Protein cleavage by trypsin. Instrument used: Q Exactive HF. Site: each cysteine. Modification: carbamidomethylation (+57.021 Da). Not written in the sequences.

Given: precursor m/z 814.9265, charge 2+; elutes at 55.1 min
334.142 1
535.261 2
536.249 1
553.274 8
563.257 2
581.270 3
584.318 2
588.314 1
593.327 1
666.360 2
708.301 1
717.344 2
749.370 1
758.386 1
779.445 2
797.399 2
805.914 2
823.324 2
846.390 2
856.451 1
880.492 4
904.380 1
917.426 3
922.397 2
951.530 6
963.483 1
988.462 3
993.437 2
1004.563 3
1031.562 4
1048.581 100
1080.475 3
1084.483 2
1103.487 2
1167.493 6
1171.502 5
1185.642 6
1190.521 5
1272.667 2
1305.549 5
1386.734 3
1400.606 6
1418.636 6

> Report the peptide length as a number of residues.
14 residues in total.

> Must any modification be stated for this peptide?
The answer is no.

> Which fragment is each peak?
553.274 is a5+ | 563.257 is b5-H2O+ | 581.270 is b5+ | 584.318 is y10-H2O++ | 593.327 is y10++ | 666.360 is y5+ | 758.386 is y13++ | 779.445 is y6+ | 805.914 is p-H2O++ | 880.492 is y7+ | 951.530 is y8+ | 963.483 is b9+ | 1031.562 is y9-NH3+ | 1048.581 is y9+ | 1185.642 is y10+ | 1272.667 is y11+

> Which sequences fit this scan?
LENSHPATLYQTVR [very strong]

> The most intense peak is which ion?
The peak at m/z 1048.581 is assigned to y9+, which represents the last 9 residues (PATLYQTVR), charge 1+.